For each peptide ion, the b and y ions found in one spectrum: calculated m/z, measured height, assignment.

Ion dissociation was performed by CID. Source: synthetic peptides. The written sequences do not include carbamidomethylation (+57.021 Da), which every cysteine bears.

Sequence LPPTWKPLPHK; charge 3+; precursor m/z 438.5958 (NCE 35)
147.11 16 y(1)
191.12 6 y(3)^2
211.14 198 b(2)
284.17 9 y(2)
296.18 18 y(5)^2
308.20 6 b(3)
360.23 34 y(6)^2
362.21 43 b(6)^2
381.22 39 y(3)
409.24 21 b(4)
453.27 22 y(7)^2
467.28 10 b(8)^2
494.31 16 y(4)
503.80 24 y(8)^2
515.81 46 b(9)^2
552.32 999 y(9)^2
584.34 44 b(10)^2
591.36 150 y(5)
595.32 46 b(5)
600.85 580 y(10)^2
719.46 10 y(6)
723.42 10 b(6)
820.47 2 b(7)
905.54 1 y(7)
1030.61 1 b(9)

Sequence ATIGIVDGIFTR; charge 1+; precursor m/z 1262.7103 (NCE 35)
423.24 7 y(3)
456.28 6 b(5)
536.32 6 y(4)
555.35 8 b(6)
593.34 999 y(5)
670.38 2 b(7)
708.37 17 y(6)
727.40 6 b(8)
807.44 6 y(7)
840.48 3 b(9)
920.52 9 y(8)
977.54 21 y(9)
987.55 2 b(10)
1088.60 2 b(11)
1090.63 22 y(10)
1191.67 6 y(11)

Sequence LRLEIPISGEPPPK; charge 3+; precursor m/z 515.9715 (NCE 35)
147.11 3 y(1)
171.11 1 y(3)^2
219.64 6 y(4)^2
244.17 11 y(2)
256.66 5 b(4)^2
270.19 21 b(2)
284.16 3 y(5)^2
312.67 3 y(6)^2
313.21 24 b(5)^2
341.22 14 y(3)
356.19 259 y(7)^2
361.73 932 b(6)^2
383.28 10 b(3)
418.27 586 b(7)^2
438.27 222 y(4)
461.79 999 b(8)^2
490.30 34 b(9)^2
512.32 7 b(4)
554.82 134 b(10)^2
567.31 37 y(5)
582.32 4 y(11)^2
603.35 12 b(11)^2
624.34 280 y(6)
625.40 595 b(5)
638.86 8 y(12)^2
651.87 9 b(12)^2
700.40 14 b(13)^2
711.37 739 y(7)
716.91 13 y(13)^2
722.46 27 b(6)
824.45 63 y(8)
835.54 146 b(7)
921.50 18 y(9)
922.57 13 b(8)
979.59 2 b(9)
1108.64 2 b(10)

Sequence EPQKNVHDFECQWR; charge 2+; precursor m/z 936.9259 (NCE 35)
355.16 7 b(3)
361.20 31 y(2)
483.26 16 b(4)
489.26 33 y(3)
548.26 7 b(9)^2
589.25 6 y(8)^2
649.29 195 y(4)
692.80 4 b(11)^2
695.80 26 y(10)^2
696.37 41 b(6)
759.85 195 y(11)^2
778.33 92 y(5)
823.88 285 y(12)^2
833.43 46 b(7)
872.40 999 y(13)^2
925.40 368 y(6)
948.45 82 b(8)
1040.43 259 y(7)
1095.52 29 b(9)
1177.48 458 y(8)
1224.56 52 b(10)
1276.55 161 y(9)
1390.60 206 y(10)
1512.65 9 b(12)
1518.69 56 y(11)
1646.75 2 y(12)
1698.73 29 b(13)

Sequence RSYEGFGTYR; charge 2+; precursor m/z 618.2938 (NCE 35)
175.12 52 y(1)
244.14 39 b(2)
297.14 4 b(5)^2
322.16 32 y(5)^2
338.18 72 y(2)
370.67 4 b(6)^2
399.18 9 b(7)^2
407.20 74 b(3)
415.20 10 y(7)^2
439.23 27 y(3)
449.71 33 b(8)^2
496.25 244 y(4)
496.73 244 y(8)^2
531.24 17 b(9)^2
536.25 671 b(4)
540.24 6 y(9)^2
593.27 124 b(5)
643.32 60 y(5)
700.34 999 y(6)
740.34 275 b(6)
797.36 211 b(7)
829.38 145 y(7)
898.41 410 b(8)
992.45 293 y(8)
1061.47 446 b(9)
1079.48 617 y(9)

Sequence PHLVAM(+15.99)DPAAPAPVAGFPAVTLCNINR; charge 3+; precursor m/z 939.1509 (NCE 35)
289.16 17 y(2)
338.66 2 y(5)^2
348.20 1 b(3)
402.25 7 y(3)
439.22 5 b(8)^2
447.27 6 b(4)
474.73 4 b(9)^2
495.26 1 y(8)^2
510.25 13 b(10)^2
516.29 35 y(4)
518.31 7 b(5)
558.78 18 b(11)^2
579.31 261 y(10)^2
594.30 44 b(12)^2
642.82 32 b(13)^2
652.84 69 y(11)^2
665.34 12 b(6)
676.32 128 y(5)
681.35 20 y(12)^2
692.36 107 b(14)^2
716.87 27 y(13)^2
727.88 104 b(15)^2
756.39 253 b(16)^2
766.41 1 y(14)^2
780.37 77 b(7)
789.40 89 y(6)
814.93 320 y(15)^2
829.92 999 b(17)^2
850.45 4 y(16)^2
877.42 8 b(8)
878.45 48 b(18)^2
890.45 220 y(7)
898.98 297 y(17)^2
913.97 104 b(19)^2
948.46 25 b(9)
963.50 143 b(20)^2
970.01 1 y(19)^2
989.52 71 y(8)
1018.54 100 y(20)^2
1019.50 255 b(10)
1060.56 62 y(9)
1070.57 122 b(22)^2
1116.55 6 b(11)
1149.57 1 y(22)^2
1157.61 974 y(10)
1185.09 8 y(23)^2
1187.59 192 b(12)
1207.60 17 b(24)^2
1234.62 5 y(24)^2
1264.15 103 b(25)^2
1284.64 2 b(13)
1291.17 4 y(25)^2
1304.68 64 y(11)
1321.17 43 b(26)^2
1361.70 163 y(12)
1383.71 31 b(14)
1432.74 43 y(13)
1454.75 27 b(15)
1511.77 24 b(16)
1531.80 7 y(14)
1628.86 51 y(15)
1658.84 139 b(17)
1699.89 3 y(16)
1796.95 8 y(17)
1925.99 1 b(20)